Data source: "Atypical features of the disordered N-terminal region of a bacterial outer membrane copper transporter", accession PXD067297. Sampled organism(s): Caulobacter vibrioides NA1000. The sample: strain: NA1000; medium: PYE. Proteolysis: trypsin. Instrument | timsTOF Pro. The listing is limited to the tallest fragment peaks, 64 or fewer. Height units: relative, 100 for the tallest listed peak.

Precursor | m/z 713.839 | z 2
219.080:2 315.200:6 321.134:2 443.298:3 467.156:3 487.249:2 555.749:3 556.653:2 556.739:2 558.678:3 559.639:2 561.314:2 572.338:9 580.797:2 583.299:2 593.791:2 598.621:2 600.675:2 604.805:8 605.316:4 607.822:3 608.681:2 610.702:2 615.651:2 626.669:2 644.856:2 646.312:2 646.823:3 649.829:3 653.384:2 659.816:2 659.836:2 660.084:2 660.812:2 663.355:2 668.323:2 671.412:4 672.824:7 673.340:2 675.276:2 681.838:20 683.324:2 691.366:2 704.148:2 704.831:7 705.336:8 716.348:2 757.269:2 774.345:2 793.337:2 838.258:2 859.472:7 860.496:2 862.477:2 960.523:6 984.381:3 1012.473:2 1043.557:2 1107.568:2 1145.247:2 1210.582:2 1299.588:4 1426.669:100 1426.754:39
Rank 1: M(ox)ATM(ox)TGMVEKPAK (confidence 0.99)
Elemental formula: C58H103N15O20S3 | Explained intensity: 58% | Bond coverage: 8 of 12 | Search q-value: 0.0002 | From protein: UTP--glucose-1-phosphate uridylyltransferase (CCNA_03752, A0A0H3CCD6) | Protein positions: 191-203 | Protein's organism: Caulobacter vibrioides | Neutral mass: 1425.663 Da
Identified fragments: 1426.669 -> prec, 681.838 -> prec-CH4SO++, 572.338 -> y5, 604.805 -> y11++, 705.336 -> prec-NH3++, 704.831 -> prec-H2O++, 859.472 -> y8, 960.523 -> y9, 315.200 -> y3, 671.412 -> y6, 984.381 -> b9, 467.156 -> b4, 443.298 -> y4, 219.080 -> b2, 556.739 -> b10++, 1043.557 -> y10-CH4SO, 1107.568 -> y10